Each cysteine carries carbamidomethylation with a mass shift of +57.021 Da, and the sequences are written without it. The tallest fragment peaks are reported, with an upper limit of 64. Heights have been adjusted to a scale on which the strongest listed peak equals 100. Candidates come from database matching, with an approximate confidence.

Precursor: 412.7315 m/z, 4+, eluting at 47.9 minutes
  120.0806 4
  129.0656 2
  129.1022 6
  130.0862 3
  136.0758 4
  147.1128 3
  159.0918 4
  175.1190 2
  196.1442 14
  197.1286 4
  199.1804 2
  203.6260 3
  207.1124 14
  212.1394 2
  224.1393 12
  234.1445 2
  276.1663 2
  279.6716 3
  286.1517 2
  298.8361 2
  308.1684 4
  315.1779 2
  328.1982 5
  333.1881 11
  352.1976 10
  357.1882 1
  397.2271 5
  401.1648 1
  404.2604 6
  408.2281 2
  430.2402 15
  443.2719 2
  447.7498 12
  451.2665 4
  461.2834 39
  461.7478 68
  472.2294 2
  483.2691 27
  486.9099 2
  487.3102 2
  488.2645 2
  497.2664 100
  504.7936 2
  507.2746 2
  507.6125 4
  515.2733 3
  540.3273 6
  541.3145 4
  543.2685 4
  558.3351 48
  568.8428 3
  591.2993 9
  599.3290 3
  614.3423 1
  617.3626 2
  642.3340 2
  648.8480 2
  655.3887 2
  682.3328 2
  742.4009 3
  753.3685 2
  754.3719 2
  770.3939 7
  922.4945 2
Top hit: no peptide assigned
Measured neutral mass: 1646.897 Da

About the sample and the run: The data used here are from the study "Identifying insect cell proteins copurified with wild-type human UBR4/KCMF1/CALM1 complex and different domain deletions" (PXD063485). Sample origin: Trichoplusia ni. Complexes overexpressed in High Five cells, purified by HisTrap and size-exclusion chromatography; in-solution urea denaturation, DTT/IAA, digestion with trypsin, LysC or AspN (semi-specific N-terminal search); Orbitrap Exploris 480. Sample conditions: strain: High Five cells; material: purified recombinant human UBR4/KCMF1/CALM1 complex with copurified insect proteins; extract: HisTrap affinity and size-exclusion purification. The digestion used trypsin. The instrument in this experiment was Orbitrap Exploris 480; ions were fragmented by HCD.